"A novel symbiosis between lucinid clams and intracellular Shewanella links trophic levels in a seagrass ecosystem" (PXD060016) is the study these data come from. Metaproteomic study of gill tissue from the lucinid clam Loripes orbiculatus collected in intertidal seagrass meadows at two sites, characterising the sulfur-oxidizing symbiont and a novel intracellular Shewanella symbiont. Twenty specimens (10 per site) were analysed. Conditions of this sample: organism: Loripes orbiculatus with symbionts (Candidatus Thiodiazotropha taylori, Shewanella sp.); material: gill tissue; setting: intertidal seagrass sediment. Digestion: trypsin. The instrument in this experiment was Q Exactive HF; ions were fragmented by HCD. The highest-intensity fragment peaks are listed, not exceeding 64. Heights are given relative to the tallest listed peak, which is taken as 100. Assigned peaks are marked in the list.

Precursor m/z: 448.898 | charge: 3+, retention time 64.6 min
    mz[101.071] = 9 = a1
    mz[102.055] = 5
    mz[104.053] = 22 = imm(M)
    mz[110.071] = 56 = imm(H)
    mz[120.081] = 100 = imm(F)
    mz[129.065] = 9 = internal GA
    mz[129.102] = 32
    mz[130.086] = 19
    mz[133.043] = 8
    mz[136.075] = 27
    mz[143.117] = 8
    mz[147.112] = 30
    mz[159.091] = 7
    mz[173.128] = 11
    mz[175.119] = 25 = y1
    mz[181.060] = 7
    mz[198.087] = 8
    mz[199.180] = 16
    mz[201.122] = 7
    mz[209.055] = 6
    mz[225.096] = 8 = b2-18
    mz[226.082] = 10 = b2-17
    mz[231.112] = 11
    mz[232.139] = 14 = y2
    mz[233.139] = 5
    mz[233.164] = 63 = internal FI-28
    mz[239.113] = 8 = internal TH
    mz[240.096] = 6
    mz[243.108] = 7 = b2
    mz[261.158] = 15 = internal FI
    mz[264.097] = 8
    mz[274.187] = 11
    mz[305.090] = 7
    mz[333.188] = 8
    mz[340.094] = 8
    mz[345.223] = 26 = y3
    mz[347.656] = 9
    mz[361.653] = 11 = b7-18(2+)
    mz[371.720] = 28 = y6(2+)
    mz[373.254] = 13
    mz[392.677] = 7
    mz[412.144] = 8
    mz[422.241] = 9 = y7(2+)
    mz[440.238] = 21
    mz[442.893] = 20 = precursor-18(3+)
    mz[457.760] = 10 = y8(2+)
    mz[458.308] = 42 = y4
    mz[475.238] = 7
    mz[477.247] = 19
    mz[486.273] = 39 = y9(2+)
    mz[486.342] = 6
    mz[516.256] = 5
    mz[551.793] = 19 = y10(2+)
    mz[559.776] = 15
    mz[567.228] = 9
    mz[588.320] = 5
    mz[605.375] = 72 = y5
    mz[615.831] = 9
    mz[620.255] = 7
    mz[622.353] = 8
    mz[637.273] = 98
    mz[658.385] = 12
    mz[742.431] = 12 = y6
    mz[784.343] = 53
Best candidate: QNMGATHFIIGR
Certainty: confident, 99%
PTMs: none
Calculated monoisotopic mass: 1343.6768 Da
Matched intensity: 53%
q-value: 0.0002
Protein match: Sulfate adenylyltransferase (sat, A0A9E4TQP9)
Position in protein: 285-296
Observed mass: 1343.672 Da
Stretches of unproven order: Q1-N2